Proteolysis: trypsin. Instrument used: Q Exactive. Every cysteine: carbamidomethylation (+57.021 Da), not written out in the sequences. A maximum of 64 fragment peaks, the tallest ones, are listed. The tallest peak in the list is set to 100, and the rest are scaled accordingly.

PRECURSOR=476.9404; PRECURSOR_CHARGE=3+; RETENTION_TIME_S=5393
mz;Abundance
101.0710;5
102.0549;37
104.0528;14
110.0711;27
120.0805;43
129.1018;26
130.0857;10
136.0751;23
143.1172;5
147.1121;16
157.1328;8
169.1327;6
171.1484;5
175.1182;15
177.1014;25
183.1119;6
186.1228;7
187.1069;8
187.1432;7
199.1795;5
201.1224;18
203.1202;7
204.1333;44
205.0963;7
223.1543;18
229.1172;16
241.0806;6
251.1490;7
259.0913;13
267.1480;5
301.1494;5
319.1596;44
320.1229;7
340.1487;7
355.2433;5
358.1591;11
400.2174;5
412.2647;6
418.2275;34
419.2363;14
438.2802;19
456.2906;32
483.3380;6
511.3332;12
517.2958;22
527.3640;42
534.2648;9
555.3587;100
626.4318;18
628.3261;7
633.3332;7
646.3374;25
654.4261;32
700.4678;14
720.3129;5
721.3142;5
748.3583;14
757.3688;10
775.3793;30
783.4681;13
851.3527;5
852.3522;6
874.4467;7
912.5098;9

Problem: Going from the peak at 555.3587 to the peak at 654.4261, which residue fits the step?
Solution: The difference is 99.0674, which corresponds to valine (V), residue mass 99.0684.

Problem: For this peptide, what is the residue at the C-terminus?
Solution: That is lysine (K).

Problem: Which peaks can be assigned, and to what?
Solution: 102.0549 (immonium E), 120.0805 (b(2)-NH3²⁺), 129.1018 (y(1)-H2O), 130.0857 (y(1)-NH3), 147.1121 (y(1)), 183.1119 (int VT-H2O), 186.1228 (y(2)-H2O), 187.1069 (y(2)-NH3), 201.1224 (int VT), 204.1333 (y(2)), 229.1172 (int VE), 241.0806 (int EE-H2O), 259.0913 (int EE), 301.1494 (y(3)-H2O), 319.1596 (y(3)), 340.1487 (int VEE-H2O), 355.2433 (b(3)), 358.1591 (int VEE), 400.2174 (y(4)-H2O), 418.2275 (y(4)), 438.2802 (b(4)-H2O), 456.2906 (b(4)), 517.2958 (y(5)), 527.3640 (a(5)), 555.3587 (b(5)), 626.4318 (a(6)), 628.3261 (y(6)-H2O), 633.3332 (b(12)-NH3²⁺), 646.3374 (y(6)), 654.4261 (b(6)), 757.3688 (y(7)-H2O), 775.3793 (y(7)), 783.4681 (b(7)), 874.4467 (y(8)), 912.5098 (b(8))

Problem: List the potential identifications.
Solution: RVVTVVEEVVDGK
Confidence: secure

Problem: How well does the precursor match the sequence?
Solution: Theoretical m/z 476.9401; mass error +0.7 ppm.